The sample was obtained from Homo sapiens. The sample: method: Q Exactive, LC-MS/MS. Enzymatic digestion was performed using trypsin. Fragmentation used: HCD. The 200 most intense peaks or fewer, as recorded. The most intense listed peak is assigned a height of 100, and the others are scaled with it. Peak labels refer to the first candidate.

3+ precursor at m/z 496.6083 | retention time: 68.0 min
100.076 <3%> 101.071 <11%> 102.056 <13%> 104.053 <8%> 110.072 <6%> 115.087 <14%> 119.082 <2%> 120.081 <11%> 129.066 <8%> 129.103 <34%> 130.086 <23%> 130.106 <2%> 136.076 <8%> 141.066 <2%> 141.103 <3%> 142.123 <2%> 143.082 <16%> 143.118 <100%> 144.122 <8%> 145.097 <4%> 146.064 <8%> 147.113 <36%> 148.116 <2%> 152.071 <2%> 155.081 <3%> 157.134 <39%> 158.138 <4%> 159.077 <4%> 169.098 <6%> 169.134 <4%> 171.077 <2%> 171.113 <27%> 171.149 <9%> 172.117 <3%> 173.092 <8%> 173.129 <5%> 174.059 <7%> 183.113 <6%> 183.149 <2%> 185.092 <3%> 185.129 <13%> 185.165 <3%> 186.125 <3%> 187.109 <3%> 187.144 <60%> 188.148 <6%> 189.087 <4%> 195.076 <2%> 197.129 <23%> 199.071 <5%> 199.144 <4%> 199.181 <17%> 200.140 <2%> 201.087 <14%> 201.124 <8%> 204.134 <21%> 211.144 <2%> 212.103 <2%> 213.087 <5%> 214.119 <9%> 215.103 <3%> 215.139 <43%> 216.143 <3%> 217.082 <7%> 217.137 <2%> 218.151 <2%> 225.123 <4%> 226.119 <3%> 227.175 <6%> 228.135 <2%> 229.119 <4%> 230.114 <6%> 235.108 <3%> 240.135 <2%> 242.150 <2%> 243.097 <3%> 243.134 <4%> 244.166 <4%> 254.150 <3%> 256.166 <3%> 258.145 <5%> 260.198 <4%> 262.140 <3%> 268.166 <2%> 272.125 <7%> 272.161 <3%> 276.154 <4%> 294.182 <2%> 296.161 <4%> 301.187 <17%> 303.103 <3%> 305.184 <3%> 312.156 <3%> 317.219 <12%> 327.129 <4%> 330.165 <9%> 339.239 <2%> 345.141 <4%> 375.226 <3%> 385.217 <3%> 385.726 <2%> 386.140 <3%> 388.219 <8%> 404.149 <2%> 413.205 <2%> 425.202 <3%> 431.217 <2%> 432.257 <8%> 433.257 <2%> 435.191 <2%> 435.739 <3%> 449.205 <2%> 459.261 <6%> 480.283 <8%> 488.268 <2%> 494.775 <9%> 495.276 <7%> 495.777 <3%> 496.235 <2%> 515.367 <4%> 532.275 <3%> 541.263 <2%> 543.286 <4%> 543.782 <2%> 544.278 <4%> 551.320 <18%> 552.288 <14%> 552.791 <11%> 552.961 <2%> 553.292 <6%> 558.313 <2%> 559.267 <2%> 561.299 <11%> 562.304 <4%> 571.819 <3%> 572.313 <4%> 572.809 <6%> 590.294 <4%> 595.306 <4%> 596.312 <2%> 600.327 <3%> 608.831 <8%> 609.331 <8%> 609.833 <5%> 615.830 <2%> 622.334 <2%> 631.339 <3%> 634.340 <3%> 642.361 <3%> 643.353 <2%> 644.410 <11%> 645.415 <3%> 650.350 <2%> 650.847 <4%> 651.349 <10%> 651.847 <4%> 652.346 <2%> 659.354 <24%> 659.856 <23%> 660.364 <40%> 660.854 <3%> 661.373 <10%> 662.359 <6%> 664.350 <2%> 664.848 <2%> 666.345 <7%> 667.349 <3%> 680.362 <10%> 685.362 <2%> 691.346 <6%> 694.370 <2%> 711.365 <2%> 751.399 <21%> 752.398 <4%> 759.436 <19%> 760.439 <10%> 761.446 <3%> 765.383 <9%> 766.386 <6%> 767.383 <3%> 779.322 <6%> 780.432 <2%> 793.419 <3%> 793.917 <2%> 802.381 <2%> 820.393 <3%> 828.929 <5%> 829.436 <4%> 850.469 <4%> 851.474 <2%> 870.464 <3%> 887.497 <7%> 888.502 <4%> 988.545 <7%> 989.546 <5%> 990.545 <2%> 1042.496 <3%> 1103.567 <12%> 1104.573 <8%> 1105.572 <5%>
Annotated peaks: 147.113 y1+ | 276.154 y2+ | 432.257 y3+ | 561.299 y4+ | 660.364 y5+ | 759.436 y6+ | 887.497 y7+ | 988.545 y8+ | 494.775 y8++ | 1103.567 y9+ | 552.288 y9++ | 608.831 y10++ | 659.354 y11++ | 171.113 b2+ | 272.161 b3+ | 129.103 y1-H2O+ | 130.086 y1-NH3+ | 258.145 y2-H2O+ | 543.286 y4-H2O+ | 544.278 y4-NH3+ | 642.361 y5-H2O+ | 870.464 y7-NH3+ | 435.739 y7-NH3++ | 650.350 y11-H2O++ | 650.847 y11-NH3++ | 254.150 b3-H2O+ | 711.365 b7-H2O+ | 143.118 a2+ | 244.166 a3+ | 312.156 internal TLD-H2O | 327.129 internal DTQ-H2O | 330.165 internal TLD | 345.141 internal DTQ | 385.217 internal VER | 431.217 internal TLDT | 101.071 imm(Q) | 102.056 imm(E) | 130.106 y1-H2O+ iso1 | 144.122 a2+ iso1 | 148.116 y1+ iso1 | 172.117 b2+ iso1 | 433.257 y3+ iso1 | 495.276 y8++ iso1 | 495.777 y8++ iso2 | 552.791 y9++ iso1 | 553.292 y9++ iso2 | 562.304 y4+ iso1 | 609.331 y10++ iso1 | 609.833 y10++ iso2 | 659.856 y11++ iso1 | 661.373 y5+ iso1 | 760.439 y6+ iso1 | 761.446 y6+ iso2 | 888.502 y7+ iso1 | 989.546 y8+ iso1 | 990.545 y8+ iso2 | 1104.573 y9+ iso1 | 1105.572 y9+ iso2
Rank 1: AVTLDTQVVEREK
Confidence: almost certain, 99%
Close rivals: none close
Monoisotopic mass: 1486.7991 Da | Precursor error: +2.7 ppm | Intensity explained: 42% | Backbone bonds with an ion: 11 of 12 | Source protein: Protein SERAC1 (SERAC1, Q96JX3) | Neutral mass: 1486.803 Da | Order not fixed by the main ion series: A1-V2